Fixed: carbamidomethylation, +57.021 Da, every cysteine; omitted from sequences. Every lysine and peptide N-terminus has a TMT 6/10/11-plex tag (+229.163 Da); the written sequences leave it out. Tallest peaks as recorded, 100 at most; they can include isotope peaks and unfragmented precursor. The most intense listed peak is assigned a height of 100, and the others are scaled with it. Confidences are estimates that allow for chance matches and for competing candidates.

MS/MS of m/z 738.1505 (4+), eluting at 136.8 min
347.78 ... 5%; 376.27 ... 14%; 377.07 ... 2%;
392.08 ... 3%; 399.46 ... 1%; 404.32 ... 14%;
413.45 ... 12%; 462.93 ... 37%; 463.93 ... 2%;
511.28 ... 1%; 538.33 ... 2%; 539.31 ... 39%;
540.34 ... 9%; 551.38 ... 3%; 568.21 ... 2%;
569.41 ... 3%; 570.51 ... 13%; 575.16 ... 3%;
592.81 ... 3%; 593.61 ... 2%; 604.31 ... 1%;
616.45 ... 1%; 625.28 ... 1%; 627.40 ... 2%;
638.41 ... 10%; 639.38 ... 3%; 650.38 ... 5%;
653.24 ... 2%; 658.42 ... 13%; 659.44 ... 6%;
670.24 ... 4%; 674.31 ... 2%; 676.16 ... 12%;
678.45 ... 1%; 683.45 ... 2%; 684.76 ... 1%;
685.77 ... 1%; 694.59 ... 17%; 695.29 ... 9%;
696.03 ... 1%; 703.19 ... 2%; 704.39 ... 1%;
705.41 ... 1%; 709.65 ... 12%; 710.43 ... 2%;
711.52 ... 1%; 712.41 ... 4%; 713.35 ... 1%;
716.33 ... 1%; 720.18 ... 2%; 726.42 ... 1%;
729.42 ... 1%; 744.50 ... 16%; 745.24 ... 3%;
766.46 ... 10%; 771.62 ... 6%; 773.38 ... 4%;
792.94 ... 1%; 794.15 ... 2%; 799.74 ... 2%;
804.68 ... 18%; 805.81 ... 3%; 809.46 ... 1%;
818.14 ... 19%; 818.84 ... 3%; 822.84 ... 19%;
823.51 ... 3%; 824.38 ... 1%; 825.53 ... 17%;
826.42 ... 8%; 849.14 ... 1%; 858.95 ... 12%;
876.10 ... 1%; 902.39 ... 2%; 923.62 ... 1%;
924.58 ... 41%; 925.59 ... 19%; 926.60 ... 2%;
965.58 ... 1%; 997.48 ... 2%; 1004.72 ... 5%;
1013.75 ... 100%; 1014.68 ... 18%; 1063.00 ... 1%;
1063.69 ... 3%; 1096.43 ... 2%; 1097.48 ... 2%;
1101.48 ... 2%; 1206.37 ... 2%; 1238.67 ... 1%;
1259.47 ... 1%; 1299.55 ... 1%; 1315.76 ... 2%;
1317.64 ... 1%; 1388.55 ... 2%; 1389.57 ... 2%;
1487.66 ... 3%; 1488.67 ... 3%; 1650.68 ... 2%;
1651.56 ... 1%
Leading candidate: LPQGSLVPYMPNAVEQASEAVYK, 99%
Mods: only the fixed ones; Molecular formula: C128[13C]8H215N29[15N]2O39S; Mass error: +0.2 ppm; Species: Homo sapiens; Observed mass: 2948.573 Da
Fragment ions:
- 376.27: y1
- 377.07: y1 M+1
- 413.45: b6²⁺
- 462.93: b7²⁺
- 539.31: y2
- 551.38: b3-NH3
- 592.81: b9²⁺
- 627.40: y9²⁺
- 638.41: y3
- 639.38: y3 M+1
- 658.42: b10²⁺
- 709.65: y4
- 799.74: b13²⁺
- 818.14: y13²⁺
- 825.53: b6
- 826.42: b6 M+1
- 924.58: b7
- 1013.75: y16²⁺

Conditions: The origin of the sample is Homo sapiens. The sample: fraction: 18. The protease used was trypsin. Instrument: Orbitrap Fusion Lumos, CID. Fragment tolerance: 0.5 m/z.